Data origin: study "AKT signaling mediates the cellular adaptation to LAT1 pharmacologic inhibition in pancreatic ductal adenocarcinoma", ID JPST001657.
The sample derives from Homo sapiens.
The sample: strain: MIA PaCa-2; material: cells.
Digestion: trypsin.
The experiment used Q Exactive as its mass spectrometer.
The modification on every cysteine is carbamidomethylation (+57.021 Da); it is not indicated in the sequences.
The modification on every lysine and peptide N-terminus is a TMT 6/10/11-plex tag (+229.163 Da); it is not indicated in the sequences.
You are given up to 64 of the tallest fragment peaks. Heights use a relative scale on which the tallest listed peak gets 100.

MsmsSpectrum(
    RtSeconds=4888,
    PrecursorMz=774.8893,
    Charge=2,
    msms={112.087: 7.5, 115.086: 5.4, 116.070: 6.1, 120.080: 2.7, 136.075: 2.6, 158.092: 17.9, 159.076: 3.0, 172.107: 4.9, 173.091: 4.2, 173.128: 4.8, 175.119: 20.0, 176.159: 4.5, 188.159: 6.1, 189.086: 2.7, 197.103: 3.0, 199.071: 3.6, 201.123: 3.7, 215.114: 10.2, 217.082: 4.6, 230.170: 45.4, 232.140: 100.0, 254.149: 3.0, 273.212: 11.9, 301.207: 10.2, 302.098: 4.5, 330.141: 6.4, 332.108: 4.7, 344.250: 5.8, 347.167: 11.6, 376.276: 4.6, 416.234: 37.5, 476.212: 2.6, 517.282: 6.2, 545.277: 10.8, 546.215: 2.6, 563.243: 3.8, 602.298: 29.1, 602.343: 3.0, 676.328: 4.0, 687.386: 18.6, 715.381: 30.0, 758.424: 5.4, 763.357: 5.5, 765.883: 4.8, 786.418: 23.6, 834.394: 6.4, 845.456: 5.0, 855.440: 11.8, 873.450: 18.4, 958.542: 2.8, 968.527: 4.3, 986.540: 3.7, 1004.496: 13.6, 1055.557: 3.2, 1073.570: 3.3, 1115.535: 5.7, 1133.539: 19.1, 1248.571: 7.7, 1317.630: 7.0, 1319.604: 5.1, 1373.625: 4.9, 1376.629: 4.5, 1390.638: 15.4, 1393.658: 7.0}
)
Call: ADEGLASLSEDGR - 0.99
Chemical formula: C60[13C]4H106N17[15N]O26; Calculated monoisotopic mass: 1547.7630 Da; Error: +0.7 ppm; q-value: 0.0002; Residues whose order the peaks leave open: none
Fragment assignments:
- 232.14: y2
- 230.17: cleaved tag
- 416.23: b2
- 715.38: b5
- 602.30: b4
- 786.42: b6
- 175.12: y1
- 1133.54: y11
- 687.39: a5
- 873.45: b7
- 158.09: y1-NH3
- 1004.50: y10
- 273.21: a1
- 855.44: b7-H2O
- 347.17: y3
- 545.28: b3
- 215.11: y2-NH3
- 301.21: b1
- 1248.57: y12
- 112.09: imm R-NH3
- 1317.63: b11
- 330.14: y3-NH3
- 834.39: y8
- 517.28: a3
- 1115.54: y11-H2O
- 763.36: y7
- 758.42: a6
- 845.46: a7
- 173.13: SL-CO internal
- 765.88: p-H2O²⁺
- 332.11: SED internal
- 217.08: SE internal
- 302.10: DEG internal
- 968.53: b8-H2O
- 676.33: y6
- 563.24: y5
- 201.12: SL internal
- 986.54: b8
- 199.07: SE-H2O internal
- 1073.57: b9
- 1055.56: b9-H2O
- 159.08: AS internal
- 958.54: a8
- 189.09: SE-CO internal
- 546.22: y5-NH3
- 476.21: y4